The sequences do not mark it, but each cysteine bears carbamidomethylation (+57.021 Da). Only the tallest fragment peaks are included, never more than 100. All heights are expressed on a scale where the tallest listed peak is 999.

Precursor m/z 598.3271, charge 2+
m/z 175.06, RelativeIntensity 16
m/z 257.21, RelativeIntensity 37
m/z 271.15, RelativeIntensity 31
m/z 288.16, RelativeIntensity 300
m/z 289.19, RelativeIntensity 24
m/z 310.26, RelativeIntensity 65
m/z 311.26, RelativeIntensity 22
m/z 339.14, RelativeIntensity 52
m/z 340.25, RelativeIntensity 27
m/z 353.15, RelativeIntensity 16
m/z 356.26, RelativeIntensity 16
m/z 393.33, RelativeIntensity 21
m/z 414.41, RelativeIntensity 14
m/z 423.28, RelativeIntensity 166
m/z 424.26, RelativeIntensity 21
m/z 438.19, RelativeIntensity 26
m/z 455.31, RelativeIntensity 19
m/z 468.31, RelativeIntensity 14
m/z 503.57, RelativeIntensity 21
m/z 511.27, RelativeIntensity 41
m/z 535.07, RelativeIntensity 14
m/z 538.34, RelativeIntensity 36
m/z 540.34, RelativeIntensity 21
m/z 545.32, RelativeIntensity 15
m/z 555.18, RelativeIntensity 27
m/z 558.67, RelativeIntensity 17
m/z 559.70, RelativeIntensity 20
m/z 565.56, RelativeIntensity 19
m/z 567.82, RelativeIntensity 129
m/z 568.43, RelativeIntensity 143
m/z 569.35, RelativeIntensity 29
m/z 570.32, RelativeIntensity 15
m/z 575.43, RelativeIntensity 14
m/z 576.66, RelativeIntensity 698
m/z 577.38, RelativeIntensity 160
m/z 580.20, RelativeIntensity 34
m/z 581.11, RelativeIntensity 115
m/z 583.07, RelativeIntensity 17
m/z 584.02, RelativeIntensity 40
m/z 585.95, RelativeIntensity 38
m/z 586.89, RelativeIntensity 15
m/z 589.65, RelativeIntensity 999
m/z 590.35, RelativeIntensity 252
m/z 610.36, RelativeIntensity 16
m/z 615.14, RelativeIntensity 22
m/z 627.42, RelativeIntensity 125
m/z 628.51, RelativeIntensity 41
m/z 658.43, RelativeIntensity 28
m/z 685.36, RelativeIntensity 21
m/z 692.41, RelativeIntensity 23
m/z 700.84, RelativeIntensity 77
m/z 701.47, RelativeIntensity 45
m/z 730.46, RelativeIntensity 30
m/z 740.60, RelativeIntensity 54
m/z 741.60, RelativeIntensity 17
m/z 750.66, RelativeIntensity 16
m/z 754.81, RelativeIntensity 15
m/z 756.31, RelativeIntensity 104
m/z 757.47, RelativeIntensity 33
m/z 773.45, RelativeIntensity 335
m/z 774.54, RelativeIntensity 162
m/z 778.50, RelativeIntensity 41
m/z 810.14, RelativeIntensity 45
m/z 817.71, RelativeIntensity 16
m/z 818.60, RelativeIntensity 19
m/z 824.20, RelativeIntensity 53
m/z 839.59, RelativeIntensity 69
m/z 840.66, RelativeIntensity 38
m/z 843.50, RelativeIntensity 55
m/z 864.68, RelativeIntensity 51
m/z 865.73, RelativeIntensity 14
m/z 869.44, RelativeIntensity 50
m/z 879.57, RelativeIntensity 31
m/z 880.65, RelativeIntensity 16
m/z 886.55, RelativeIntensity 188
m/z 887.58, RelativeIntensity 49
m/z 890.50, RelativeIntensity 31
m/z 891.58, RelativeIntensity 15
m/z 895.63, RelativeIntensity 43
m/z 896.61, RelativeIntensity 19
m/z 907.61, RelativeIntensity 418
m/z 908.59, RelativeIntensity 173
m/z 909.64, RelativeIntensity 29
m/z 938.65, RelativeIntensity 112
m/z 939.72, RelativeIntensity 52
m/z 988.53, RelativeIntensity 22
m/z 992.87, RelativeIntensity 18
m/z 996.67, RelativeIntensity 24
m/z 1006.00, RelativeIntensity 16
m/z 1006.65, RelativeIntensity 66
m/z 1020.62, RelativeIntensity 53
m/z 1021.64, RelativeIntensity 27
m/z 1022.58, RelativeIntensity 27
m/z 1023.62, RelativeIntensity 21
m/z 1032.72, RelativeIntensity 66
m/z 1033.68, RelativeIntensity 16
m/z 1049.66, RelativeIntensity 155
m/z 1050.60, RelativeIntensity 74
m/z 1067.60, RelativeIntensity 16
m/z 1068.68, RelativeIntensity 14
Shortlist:
* (+43.01)-RTPLFDLYK, probability 0.50
Precursor neutral mass: 1194.640 Da
What each peak is:
310.26: y2
423.28: y3
424.26: y3 iso1
511.27: b4
538.34: y4
589.65: precursor-H2O 2+
658.43: b5
685.36: y5
756.31: b6-NH3
757.47: b6-NH3 iso1
773.45: b6
774.54: b6 iso1
869.44: b7-NH3
886.55: b7
887.58: b7 iso1
895.63: y7
896.61: y7 iso1
996.67: y8
1049.66: b8
1050.60: b8 iso1

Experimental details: Sampled organism(s): Bacillus subtilis subsp. subtilis str. 168. Sample conditions: strain: 168 trp+; material: cells; extract: Lys-C digest; method: LTQ Orbitrap Elite, CID. The technique used to fragment the peptides was CID. Fragment tolerance: 0.5 m/z.